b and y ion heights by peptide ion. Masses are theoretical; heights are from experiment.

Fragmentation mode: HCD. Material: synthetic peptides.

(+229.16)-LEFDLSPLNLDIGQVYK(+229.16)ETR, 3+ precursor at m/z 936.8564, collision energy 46
1. 175.119=150 <y1>
2. 276.167=230 <y2>
3. 343.254=280 <b1>
4. 405.209=30 <y3>
5. 472.297=420 <b2>
6. 576.832=10 <y7++>
7. 605.343=20 <y8++>
8. 619.365=150 <b3>
9. 661.885=20 <y9++>
10. 734.392=999 <b4>
11. 762.467=30 <y4>
12. 847.476=180 <b5>
13. 889.504=10 <y13++>
14. 925.530=30 <y5>
15. 934.508=220 <b6>
16. 1024.599=20 <y6>
17. 1144.645=10 <b8>
18. 1209.679=50 <y8>
19. 1322.763=40 <y9>
20. 1437.790=20 <y10>

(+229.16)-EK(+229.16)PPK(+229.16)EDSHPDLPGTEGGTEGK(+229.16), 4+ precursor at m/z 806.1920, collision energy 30
1. 332.197=30 <y4++>
2. 358.739=30 <b2++>
3. 359.213=30 <b1>
4. 376.276=90 <y1>
5. 433.297=579 <y2>
6. 504.639=110 <b7+++>
7. 562.340=360 <y3>
8. 579.336=240 <b9+++>
9. 581.301=849 <y10++>
10. 611.687=40 <b10+++>
11. 637.843=110 <y11++>
12. 650.030=999 <b11+++>
13. 663.387=180 <y4>
14. 687.724=849 <b12+++>
15. 698.942=40 <b6++>
16. 716.471=60 <b2>
17. 720.075=150 <b13+++>
18. 720.409=430 <y5>
19. 739.082=140 <b14+++>
20. 743.883=160 <y13++>
21. 756.455=350 <b7++>
22. 771.397=30 <y18+++>
23. 772.765=110 <b15+++>
24. 777.430=679 <y6>
25. 799.971=40 <b8++>
26. 815.779=380 <b16+++>
27. 834.786=180 <b17+++>
28. 853.793=180 <b18+++>
29. 868.501=759 <b9++>
30. 887.476=100 <b19+++>
31. 906.473=220 <y7>
32. 930.490=110 <b20+++>
33. 974.541=589 <b11++>
34. 1007.521=100 <y8>
35. 1031.083=709 <b12++>
36. 1064.542=180 <y9>
37. 1108.120=50 <b14++>
38. 1158.644=20 <b15++>
39. 1161.595=569 <y10>
40. 1223.165=50 <b16++>
41. 1251.676=20 <b17++>
42. 1274.679=70 <y11>
43. 1280.187=30 <b18++>
44. 1486.759=20 <y13>
45. 1511.904=20 <b7>

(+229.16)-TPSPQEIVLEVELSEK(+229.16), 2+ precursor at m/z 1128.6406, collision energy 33
1. 331.218=999 <b1>
2. 376.276=480 <y1>
3. 505.318=180 <y2>
4. 515.303=400 <b3>
5. 592.350=360 <y3>
6. 705.434=280 <y4>
7. 834.477=290 <y5>
8. 869.457=200 <b6>
9. 871.493=90 <y13++>
10. 933.545=270 <y6>
11. 963.535=250 <y15++>
12. 982.541=180 <b7>
13. 1062.588=240 <y7>
14. 1081.609=180 <b8>
15. 1175.672=270 <y8>
16. 1194.693=100 <b9>
17. 1274.740=200 <y9>
18. 1323.736=80 <b10>
19. 1387.825=100 <y10>
20. 1422.804=50 <b11>
21. 1516.867=40 <y11>
22. 1551.847=60 <b12>
23. 1741.979=40 <y13>

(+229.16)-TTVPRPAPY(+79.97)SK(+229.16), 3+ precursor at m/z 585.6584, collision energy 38
1. 331.218=30 <b1>
2. 376.276=40 <y1>
3. 392.748=230 <b5++>
4. 402.199=160 <y4++>
5. 432.266=50 <b2>
6. 441.274=70 <b6++>
7. 476.793=999 <b7++>
8. 486.244=20 <y6++>
9. 531.334=150 <b3>
10. 612.821=50 <y8++>
11. 662.355=10 <y9++>
12. 706.337=20 <y3>
13. 712.879=30 <y10++>
14. 784.488=10 <b5>
15. 803.390=579 <y4>
16. 874.427=10 <y5>
17. 952.578=10 <b7>
18. 971.480=40 <y6>

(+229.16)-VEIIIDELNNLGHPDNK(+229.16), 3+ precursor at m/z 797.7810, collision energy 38
1. 329.239=130 <b1>
2. 351.703=70 <y4++>
3. 376.276=100 <y1>
4. 420.232=50 <y5++>
5. 448.743=10 <y6++>
6. 458.281=330 <b2>
7. 490.319=450 <y2>
8. 505.285=10 <y7++>
9. 571.365=430 <b3>
10. 605.346=140 <y3>
11. 684.449=519 <b4>
12. 702.398=999 <y4>
13. 797.533=210 <b5>
14. 839.457=30 <y5>
15. 896.479=110 <y6>
16. 912.560=340 <b6>
17. 1009.563=20 <y7>
18. 1041.603=280 <b7>
19. 1154.687=60 <b8>
20. 1268.730=40 <b9>
21. 1382.773=30 <b10>
22. 1495.857=10 <b11>
23. 1552.878=20 <b12>

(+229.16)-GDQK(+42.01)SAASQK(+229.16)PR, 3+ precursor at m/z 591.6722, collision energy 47
1. 175.119=699 <y1>
2. 272.172=649 <y2>
3. 287.192=140 <b1>
4. 350.695=340 <b4++>
5. 394.211=150 <b5++>
6. 402.219=999 <b2>
7. 429.730=100 <b6++>
8. 530.277=420 <b3>
9. 537.317=120 <y8++>
10. 686.399=120 <y10++>
11. 700.383=370 <b4>
12. 787.415=290 <b5>
13. 844.520=160 <y5>
14. 858.452=190 <b6>
15. 915.557=220 <y6>
16. 929.489=170 <b7>
17. 986.594=240 <y7>
18. 1073.626=420 <y8>

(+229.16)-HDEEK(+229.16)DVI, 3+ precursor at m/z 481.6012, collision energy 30
1. 132.102=75 <y1>
2. 231.170=50 <y2>
3. 241.632=75 <b2++>
4. 306.153=150 <b3++>
5. 367.229=100 <b1>
6. 370.674=100 <b4++>
7. 549.303=175 <b5++>
8. 606.817=999 <b6++>
9. 656.351=225 <b7++>
10. 703.455=25 <y4>